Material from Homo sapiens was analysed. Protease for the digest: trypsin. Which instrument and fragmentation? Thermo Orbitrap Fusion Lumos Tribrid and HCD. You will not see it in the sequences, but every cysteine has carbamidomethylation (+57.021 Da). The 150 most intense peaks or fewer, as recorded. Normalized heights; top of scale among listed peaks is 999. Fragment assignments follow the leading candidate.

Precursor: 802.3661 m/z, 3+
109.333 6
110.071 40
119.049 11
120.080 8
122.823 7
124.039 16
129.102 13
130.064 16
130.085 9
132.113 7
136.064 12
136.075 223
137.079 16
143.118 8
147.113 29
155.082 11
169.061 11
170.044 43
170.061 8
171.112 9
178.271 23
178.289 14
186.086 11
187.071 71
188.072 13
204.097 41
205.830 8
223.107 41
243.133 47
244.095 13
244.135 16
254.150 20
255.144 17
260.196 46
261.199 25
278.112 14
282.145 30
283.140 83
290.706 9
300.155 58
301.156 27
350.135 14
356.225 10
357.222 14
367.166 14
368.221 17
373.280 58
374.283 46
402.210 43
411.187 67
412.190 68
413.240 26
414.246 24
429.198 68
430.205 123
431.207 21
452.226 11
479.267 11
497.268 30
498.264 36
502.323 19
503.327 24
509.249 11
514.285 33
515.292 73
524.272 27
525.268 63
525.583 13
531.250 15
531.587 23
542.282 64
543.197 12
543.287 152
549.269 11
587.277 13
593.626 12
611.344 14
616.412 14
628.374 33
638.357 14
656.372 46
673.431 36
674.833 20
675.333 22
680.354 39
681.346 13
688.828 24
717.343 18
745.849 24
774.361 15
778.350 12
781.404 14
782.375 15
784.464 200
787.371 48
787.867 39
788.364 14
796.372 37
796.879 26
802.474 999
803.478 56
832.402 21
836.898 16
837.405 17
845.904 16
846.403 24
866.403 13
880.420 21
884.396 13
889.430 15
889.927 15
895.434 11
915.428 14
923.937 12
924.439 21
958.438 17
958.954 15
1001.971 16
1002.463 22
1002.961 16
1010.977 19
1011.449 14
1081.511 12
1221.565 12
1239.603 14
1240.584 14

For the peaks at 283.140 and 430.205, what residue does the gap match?
The gap equals 147.065 and corresponds to phenylalanine (F), which has a residue mass of 147.068.

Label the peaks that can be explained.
[(110.071, "H immonium"), (120.080, "F immonium"), (136.075, "Y immonium"), (137.079, "Y immonium isotope"), (155.082, "b2+"), (186.086, "y2-H2O+"), (187.071, "y2-NH3+"), (188.072, "y2-NH3+ isotope"), (204.097, "y2+"), (255.144, "a3+"), (283.140, "b3+"), (350.135, "y3-NH3+"), (367.166, "y3+"), (402.210, "a4+"), (412.190, "b4-H2O+"), (430.205, "b4+"), (431.207, "b4+ isotope"), (543.287, "b5+"), (680.354, "b6+"), (688.828, "b12++"), (717.343, "b13++"), (745.849, "b14++"), (781.404, "b7+"), (787.371, "b15-H2O++"), (787.867, "b15-H2O++ isotope"), (788.364, "b15-H2O++ 2nd isotope"), (796.372, "b15++"), (796.879, "b15++ isotope"), (836.898, "b16-H2O++"), (837.405, "b16-H2O++ isotope"), (845.904, "b16++"), (846.403, "b16++ isotope"), (880.420, "b17-H2O++"), (889.430, "b17++"), (889.927, "b17++ isotope"), (895.434, "b8+"), (923.937, "b18-H2O++"), (924.439, "b18-NH3++"), (1010.977, "b20-H2O++"), (1011.449, "y11-H2O+"), (1081.511, "b9+"), (1221.565, "b11-H2O+"), (1239.603, "b11+")]

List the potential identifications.
PGQFIHTNWTGHGGTVSSSSYNA
ID confidence: 99%